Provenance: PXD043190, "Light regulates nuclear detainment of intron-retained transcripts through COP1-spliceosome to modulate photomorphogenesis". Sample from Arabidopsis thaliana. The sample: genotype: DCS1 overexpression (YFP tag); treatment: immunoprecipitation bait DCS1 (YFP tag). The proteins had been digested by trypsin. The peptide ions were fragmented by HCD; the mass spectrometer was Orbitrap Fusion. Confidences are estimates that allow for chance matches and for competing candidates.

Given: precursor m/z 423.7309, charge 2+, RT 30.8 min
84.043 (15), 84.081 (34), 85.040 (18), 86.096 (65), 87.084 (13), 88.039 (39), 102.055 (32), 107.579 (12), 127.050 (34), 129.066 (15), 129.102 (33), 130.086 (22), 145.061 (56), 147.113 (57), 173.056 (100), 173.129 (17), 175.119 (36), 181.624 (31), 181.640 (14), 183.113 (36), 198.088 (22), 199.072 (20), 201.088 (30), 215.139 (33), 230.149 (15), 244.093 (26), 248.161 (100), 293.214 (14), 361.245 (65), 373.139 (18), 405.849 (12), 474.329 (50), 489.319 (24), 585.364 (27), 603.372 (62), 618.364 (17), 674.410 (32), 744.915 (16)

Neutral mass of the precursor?
First m/z − 1.00728, then × 2: 845.447 Da.

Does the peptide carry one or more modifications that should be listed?
No.

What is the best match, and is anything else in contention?
1. DGAEILTK, 99%

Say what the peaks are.
y1 = 147.113, y2 = 248.161, y3 = 361.245, y4 = 474.329, y5 = 603.372, y6 = 674.410, b2 = 173.056, b3 = 244.093, b4 = 373.139, y1-H2O = 129.102, y1-NH3 = 130.086, y2-H2O = 230.149, y5-H2O = 585.364, a1 = 88.039, a2 = 145.061, int(GA) = 129.066, int(AE) = 201.088, int(LT) = 215.139, immonium E-H2O = 84.043, immonium K-NH3 = 84.081, immonium L/I = 86.096, immonium E = 102.055

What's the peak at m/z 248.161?
m/z 248.161 is identified as y2, representing the last 2 residues (TK), charge 1+.

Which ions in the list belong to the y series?
y1, y2, y3, y4, y5 and y6.

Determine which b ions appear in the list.
b2, b3 and b4.